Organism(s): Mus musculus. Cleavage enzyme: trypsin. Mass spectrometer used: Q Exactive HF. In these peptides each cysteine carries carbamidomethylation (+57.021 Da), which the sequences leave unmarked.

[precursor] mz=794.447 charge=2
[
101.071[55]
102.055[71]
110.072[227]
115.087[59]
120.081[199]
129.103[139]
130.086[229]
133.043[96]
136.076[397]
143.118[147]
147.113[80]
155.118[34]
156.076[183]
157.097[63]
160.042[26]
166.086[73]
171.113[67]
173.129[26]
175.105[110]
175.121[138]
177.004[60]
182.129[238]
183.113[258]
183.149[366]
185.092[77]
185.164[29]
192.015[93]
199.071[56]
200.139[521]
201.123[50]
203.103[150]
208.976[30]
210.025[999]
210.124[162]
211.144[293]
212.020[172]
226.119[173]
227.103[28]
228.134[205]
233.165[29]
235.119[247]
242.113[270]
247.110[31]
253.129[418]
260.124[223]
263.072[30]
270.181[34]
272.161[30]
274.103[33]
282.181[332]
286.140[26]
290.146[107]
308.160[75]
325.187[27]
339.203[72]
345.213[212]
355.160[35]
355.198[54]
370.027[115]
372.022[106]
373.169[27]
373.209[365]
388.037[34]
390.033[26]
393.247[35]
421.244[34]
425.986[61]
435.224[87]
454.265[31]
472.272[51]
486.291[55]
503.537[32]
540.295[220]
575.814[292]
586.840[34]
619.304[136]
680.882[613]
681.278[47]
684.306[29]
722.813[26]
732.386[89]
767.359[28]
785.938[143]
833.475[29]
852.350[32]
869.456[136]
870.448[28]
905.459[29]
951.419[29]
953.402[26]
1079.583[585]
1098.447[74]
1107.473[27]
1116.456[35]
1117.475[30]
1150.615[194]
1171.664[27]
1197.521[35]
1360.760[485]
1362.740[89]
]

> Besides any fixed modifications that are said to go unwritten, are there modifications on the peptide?
No, none to report.

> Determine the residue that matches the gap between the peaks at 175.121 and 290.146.
A gap of 115.025 fits aspartate (D), residue mass 115.027.

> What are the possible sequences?
QVPIAPLHLSLEDR
Est. probability: 0.99
Other contenders: nothing close

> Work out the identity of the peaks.
a1: 101.071
Imm-E: 102.055
Imm-H: 110.072
y1: 175.121
a2: 200.139
b2-H2O: 210.124
b2: 228.134
internal PIA: 282.181
y2: 290.146
b3-NH3: 308.160
b3: 325.187
b4-NH3: 421.244
y7²⁺: 435.224
y9²⁺: 540.295
y10²⁺: 575.814
y5: 619.304
y12²⁺: 680.882
y6: 732.386
p-NH3²⁺: 785.938
y9: 1079.583
y10: 1150.615
y12: 1360.760

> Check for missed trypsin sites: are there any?
No missed cleavages.

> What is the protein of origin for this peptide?
Myosin phosphatase Rho-interacting protein (Mprip, P97434), residues 652 to 665 (not unique: other genes encoding it, 2).

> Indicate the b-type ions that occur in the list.
b2 and b3.

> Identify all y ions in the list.
y1, y2, y5, y6, y7, y9, y10 and y12.